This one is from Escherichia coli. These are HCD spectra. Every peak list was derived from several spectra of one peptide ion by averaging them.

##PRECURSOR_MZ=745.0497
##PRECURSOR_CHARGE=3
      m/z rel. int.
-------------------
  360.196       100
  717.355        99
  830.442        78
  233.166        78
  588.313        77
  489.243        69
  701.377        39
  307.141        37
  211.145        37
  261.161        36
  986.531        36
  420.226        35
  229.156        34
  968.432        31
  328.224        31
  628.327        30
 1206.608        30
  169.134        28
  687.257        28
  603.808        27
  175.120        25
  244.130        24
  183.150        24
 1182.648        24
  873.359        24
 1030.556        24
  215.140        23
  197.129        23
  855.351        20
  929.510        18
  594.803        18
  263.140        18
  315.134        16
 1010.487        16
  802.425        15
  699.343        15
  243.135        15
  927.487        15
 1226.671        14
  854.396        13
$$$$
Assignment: IF(+44.99)TEDGVSIPVTVIEVEANR (0.90)
Mods: nitration on F2
Intensity explained: 34%
Backbone bonds with an ion: 8 of 19
Residues the ladder does not order: I1-I9, P10-V11, E17-N19
Peak labels: y6 (717.355); y7 (830.442); y5 (588.313); y4 (489.243); y1 (175.120); internal-GVS (244.130); y9 (1030.556); y8 (929.510); internal-EAN (315.134); y6-H2O (699.343); y11 (1226.671)